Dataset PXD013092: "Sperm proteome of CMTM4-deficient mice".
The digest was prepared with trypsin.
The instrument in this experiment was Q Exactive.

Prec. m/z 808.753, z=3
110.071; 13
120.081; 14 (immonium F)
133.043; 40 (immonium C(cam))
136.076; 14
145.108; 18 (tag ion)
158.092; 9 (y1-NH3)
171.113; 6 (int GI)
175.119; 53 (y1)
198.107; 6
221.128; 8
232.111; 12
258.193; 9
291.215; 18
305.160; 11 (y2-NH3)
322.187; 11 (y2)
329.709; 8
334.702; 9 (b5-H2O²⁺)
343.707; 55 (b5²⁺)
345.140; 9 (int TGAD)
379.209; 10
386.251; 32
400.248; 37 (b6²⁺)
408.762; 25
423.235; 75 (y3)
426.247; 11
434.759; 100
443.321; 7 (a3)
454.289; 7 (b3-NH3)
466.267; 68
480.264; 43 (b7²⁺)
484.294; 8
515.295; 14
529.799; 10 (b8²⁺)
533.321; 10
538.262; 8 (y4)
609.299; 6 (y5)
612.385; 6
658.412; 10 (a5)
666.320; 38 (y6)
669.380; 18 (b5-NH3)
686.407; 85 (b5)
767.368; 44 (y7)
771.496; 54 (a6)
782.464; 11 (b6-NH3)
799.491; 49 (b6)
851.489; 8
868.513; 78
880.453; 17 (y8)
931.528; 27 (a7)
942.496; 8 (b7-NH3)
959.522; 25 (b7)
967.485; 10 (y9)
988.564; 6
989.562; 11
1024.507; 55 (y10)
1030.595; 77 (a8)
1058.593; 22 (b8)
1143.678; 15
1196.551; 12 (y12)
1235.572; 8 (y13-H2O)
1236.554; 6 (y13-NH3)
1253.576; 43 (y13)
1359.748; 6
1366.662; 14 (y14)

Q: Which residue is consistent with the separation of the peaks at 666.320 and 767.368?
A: Spacing 101.048 -> threonine (T), residue mass 101.048.

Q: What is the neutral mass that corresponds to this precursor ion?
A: Computed: 2423.237 Da. Method: (m/z − 1.00728) × 3.

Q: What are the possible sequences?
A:
1. [iTRAQ4plex]-RGITNLC[Carbamidomethyl]VIGGDGSLTGADTFR - near certain, 99%